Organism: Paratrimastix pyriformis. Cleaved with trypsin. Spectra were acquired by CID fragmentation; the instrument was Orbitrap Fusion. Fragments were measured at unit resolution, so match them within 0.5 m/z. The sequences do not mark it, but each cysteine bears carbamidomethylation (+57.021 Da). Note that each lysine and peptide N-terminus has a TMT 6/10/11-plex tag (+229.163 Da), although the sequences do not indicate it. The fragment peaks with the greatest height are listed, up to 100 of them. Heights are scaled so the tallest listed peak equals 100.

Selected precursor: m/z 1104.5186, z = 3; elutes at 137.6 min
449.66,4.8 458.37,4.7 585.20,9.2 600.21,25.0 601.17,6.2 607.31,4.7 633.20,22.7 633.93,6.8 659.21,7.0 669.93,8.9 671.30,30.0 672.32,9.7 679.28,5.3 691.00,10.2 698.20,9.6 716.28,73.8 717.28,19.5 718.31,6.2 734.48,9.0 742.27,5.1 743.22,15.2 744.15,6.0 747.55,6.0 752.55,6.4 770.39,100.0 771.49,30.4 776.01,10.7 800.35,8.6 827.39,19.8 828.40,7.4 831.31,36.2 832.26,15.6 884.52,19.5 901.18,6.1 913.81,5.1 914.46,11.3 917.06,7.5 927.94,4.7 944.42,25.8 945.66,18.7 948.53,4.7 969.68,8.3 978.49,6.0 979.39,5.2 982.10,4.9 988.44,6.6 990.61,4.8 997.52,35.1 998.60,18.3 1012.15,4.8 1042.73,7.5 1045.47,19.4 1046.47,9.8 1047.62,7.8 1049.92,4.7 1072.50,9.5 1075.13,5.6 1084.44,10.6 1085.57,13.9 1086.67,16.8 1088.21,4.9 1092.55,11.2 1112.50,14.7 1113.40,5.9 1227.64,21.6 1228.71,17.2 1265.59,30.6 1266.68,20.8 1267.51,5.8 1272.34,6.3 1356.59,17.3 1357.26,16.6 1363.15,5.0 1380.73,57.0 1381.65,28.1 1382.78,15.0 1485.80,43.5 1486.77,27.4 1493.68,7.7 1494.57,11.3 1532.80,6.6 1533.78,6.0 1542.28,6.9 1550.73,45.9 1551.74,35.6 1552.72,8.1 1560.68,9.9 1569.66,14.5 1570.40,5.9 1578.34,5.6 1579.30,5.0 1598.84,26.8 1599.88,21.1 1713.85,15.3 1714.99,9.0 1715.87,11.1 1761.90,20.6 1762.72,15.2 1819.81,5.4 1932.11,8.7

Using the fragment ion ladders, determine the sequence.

The precursor has m/z 1104.5186 and charge 3+, which gives a neutral mass of 3310.534 Da.

Take water plus a proton (19.018) as the start and read the y series from the C-terminus:
y 585.20: +566.18 = an unread stretch
y 716.28: +131.08 = M
y 831.31: +115.03 = D
y 944.42: +113.11 = L/I
y 1045.47: +101.05 = T
y 1265.59: +220.12 = tentatively G + Y, order unknown
y 1380.73: +115.14 = D
y 1493.68: +112.95 = L/I
y 1550.73: +57.05 = G
y 1713.85: +163.12 = Y
Last y ion to whole peptide (MH+): 1597.69 = an unread stretch

b series | from N-terminus | start H+ (1.007):
b 600.21: +599.20 = an unread stretch
b 671.30: +71.09 = A
b 770.39: +99.09 = V
b 827.39: +57.00 = G
b 884.52: +57.13 = G
b 997.52: +113.00 = L/I
b 1112.50: +114.98 = D
b 1227.64: +115.14 = D
b 1485.80: +258.16 = perhaps E + E
b 1598.84: +113.04 = L/I
b 1761.90: +163.06 = Y

So far the sequence reads (599.20 Da)AVGGLDD(258.16 Da)LYGLD(220.12 Da)TLDM(566.18 Da), with masses in place of the unread parts. Leu and Ile weigh the same, so both are written L.

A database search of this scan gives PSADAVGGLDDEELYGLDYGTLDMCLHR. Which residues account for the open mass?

Gap 599.20 -> [+229.1629]-PSAD (599.312)
Gap 258.16 -> EE (258.085)
Gap 220.12 -> YG (220.085)
Gap 566.18 -> C[+57.0215]LHR (566.275)
Its calculated mass is 3310.532 Da, and the precursor gives 3310.534.

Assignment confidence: 98%
Interpreted peaks: 585.20: y4, 600.21: b4, 601.17: b4 isotope, 633.20: y10++, 671.30: b5, 672.32: b5 isotope, 691.00: y11++, 716.28: y5, 717.28: y5 isotope, 747.55: y12++, 770.39: b6, 771.49: b6 isotope, 776.01: y13++, 800.35: b14++, 827.39: b7, 828.40: b7 isotope, 831.31: y6, 832.26: y6 isotope, 884.52: b8, 913.81: y15++, 944.42: y7, 978.49: y16++, 997.52: b9, 998.60: b9 isotope, 1045.47: y8, 1046.47: y8 isotope, 1084.44: y9-H2O, 1112.50: b10, 1113.40: b10 isotope, 1227.64: b11, 1228.71: b11 isotope, 1265.59: y10, 1266.68: y10 isotope, 1356.59: b12 or y24++, 1380.73: y11, 1381.65: y11 isotope, 1485.80: b13, 1486.77: b13 isotope, 1493.68: y12, 1550.73: y13, 1551.74: y13 isotope, 1569.66: b27++, 1598.84: b14, 1599.88: b14 isotope, 1713.85: y14, 1714.99: y14 isotope, 1761.90: b15, 1762.72: b15 isotope